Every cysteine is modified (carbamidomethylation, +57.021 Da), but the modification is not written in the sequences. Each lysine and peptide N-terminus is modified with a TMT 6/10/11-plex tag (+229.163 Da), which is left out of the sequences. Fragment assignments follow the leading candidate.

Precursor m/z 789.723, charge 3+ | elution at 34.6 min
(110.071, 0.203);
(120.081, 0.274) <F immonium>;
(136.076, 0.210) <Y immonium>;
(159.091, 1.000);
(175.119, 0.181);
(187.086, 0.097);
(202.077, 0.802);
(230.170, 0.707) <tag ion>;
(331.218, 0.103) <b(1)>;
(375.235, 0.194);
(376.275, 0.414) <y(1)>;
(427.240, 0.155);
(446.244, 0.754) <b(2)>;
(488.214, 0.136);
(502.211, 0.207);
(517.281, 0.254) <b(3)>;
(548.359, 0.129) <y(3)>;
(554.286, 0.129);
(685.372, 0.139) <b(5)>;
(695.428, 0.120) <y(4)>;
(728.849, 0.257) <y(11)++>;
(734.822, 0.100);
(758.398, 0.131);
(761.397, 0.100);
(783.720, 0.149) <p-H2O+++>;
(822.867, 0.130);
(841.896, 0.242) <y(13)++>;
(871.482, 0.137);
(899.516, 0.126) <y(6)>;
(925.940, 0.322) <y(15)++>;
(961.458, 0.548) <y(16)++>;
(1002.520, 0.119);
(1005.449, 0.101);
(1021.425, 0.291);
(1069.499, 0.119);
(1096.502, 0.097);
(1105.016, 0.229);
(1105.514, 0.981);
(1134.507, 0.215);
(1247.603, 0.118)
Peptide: TDAPAPEGYEGEGFFATK and a sodium ion in place of a proton (+21.982 Da), position not fixed by the fragments, good, 90%
Protein: NADH-quinone oxidoreductase subunit B (nuoB, A0A0N0ZV60)

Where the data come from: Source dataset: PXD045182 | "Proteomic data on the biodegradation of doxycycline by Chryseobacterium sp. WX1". The sample derives from Chryseobacterium sp. P567. Recorded for this sample: strain: WX1; material: cells; time: 24 h; medium: doxycycline degradation medium. Digested with trypsin. Fragment spectra were generated by HCD and measured on Orbitrap Exploris 480.